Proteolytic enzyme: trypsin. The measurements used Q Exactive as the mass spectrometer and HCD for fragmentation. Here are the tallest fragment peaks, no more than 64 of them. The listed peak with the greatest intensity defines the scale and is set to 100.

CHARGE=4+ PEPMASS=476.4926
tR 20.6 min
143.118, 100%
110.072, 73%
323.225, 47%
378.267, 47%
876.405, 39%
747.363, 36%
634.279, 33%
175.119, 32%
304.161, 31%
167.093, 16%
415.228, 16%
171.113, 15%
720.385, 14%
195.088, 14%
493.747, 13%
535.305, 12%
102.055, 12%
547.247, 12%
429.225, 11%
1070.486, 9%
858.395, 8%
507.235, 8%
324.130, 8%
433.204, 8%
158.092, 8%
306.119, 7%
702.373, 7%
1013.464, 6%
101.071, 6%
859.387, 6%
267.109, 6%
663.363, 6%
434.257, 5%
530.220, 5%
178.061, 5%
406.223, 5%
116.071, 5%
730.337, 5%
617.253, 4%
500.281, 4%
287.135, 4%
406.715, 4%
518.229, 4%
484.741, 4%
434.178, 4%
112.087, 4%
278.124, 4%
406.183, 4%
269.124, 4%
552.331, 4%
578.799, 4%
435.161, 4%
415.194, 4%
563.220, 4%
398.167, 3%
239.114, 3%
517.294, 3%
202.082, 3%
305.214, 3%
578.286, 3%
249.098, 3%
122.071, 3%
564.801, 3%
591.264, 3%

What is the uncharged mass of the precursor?
In daltons, 1901.941, from (m/z − 1.00728) × 4.

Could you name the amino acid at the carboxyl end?
Arginine, R.

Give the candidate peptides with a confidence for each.
  [+304.2071]-AVTEQGHELSNEER	99%

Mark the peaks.
101.071 imm(Q), 102.055 imm(E), 110.072 imm(H), 112.087 imm(R-NH3), 158.092 y1-NH3, 167.093 internal GH-CO, 175.119 y1, 195.088 internal GH, 202.082 internal SN, 239.114 internal HE-CO, 249.098 internal HE-H2O, 267.109 internal HE, 287.135 y2-NH3, 304.161 y2, 305.214 whole tag, 306.119 internal GHE-H2O, 324.130 internal GHE, 415.194 y3-H2O, 433.204 y3, 507.235 y8++, 530.220 y4-NH3, 547.247 y4, 578.799 b8++, 591.264 y10-NH3++, 617.253 y5-NH3, 634.279 y5, 730.337 y6-NH3, 747.363 y6, 858.395 y7-H2O, 876.405 y7, 1013.464 y8, 1070.486 y9

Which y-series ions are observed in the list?
y1, y2, y3, y4, y5, y6, y7, y8 and y9.

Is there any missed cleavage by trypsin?
No.

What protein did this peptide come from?
14-3-3 protein beta/alpha (YWHAB, P31946), residues 30 to 43.

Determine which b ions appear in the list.
b8.